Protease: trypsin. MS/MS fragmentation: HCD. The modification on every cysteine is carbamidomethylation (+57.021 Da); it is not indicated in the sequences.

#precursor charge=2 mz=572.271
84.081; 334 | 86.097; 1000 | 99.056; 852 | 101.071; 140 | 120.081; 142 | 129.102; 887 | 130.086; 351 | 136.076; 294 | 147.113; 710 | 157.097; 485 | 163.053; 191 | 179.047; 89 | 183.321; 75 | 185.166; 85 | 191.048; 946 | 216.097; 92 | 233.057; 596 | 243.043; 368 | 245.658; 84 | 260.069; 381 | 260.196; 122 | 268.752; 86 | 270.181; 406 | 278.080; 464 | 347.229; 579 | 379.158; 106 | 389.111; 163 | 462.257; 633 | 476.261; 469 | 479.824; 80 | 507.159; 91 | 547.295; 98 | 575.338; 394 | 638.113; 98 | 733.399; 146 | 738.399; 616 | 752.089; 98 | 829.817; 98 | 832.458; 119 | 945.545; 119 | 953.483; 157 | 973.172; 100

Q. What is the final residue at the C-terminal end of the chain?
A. Residue: lysine (K).

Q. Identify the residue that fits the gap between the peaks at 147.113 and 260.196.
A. Delta = 113.083; match: leucine or isoleucine (L/I) (residue mass 113.084).

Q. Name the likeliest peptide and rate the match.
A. [+43.0058]-M[+15.9949]SQYLDSLK
Estimated confidence: firm

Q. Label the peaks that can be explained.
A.
86.097  imm. L/I
191.048  b1
129.102  y1-H2O
147.113  y1
462.257  y4
738.399  y6
347.229  y3
278.080  b2
575.338  y5
260.069  b2-H2O
130.086  y1-NH3
84.081  imm. K-NH3
136.076  imm. Y
163.053  a1
389.111  b3-NH3
953.483  y8
101.071  imm. Q
260.196  y2
379.158  int. SQY
216.097  int. SQ